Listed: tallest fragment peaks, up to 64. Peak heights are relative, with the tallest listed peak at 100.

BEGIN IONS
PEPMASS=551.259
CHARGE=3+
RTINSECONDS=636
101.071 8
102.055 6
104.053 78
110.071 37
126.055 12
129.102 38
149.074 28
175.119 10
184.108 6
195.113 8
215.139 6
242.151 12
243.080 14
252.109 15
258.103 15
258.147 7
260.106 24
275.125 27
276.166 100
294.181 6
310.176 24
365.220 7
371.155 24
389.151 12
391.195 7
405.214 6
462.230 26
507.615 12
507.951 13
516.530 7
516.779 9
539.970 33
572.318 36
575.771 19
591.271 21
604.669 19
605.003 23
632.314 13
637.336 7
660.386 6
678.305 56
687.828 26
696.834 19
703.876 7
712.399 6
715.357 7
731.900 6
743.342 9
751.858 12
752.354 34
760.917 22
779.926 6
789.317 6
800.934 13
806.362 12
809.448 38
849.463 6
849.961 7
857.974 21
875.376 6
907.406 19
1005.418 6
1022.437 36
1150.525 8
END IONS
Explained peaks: 101.071 (imm(Q)) | 102.055 (imm(E)) | 104.053 (imm(M)) | 175.119 (y1) | 243.080 (b2-NH3) | 260.106 (b2) | 276.166 (y2) | 389.151 (b3) | 391.195 (y3) | 462.230 (y4) | 575.771 (y10 2+) | 591.271 (y5) | 632.314 (y11 2+) | 678.305 (y6) | 687.828 (y12-H2O 2+) | 696.834 (y12 2+) | 751.858 (y13-H2O 2+) | 752.354 (y13-NH3 2+) | 806.362 (y7) | 907.406 (y8) | 1005.418 (y9-NH3) | 1022.437 (y9) | 1150.525 (y10)
Ranked matches: {"MQELKDTQSEADTR": "confident, 99%"}
Mods: none
Intensity explained: 49%
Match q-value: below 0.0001
Protein match: GTP cyclohydrolase FolE2 (folE2, B2ULP4)
Residues: 1-14
Neutral mass: 1650.755 Da
Stretches of unproven order: M1-Q2

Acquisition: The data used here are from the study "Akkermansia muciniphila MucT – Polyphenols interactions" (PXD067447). Taxonomy: Akkermansia muciniphila ATCC BAA-835. The proteins were cleaved with trypsin. Acquisition details: instrument Orbitrap Exploris 480, fragmentation HCD.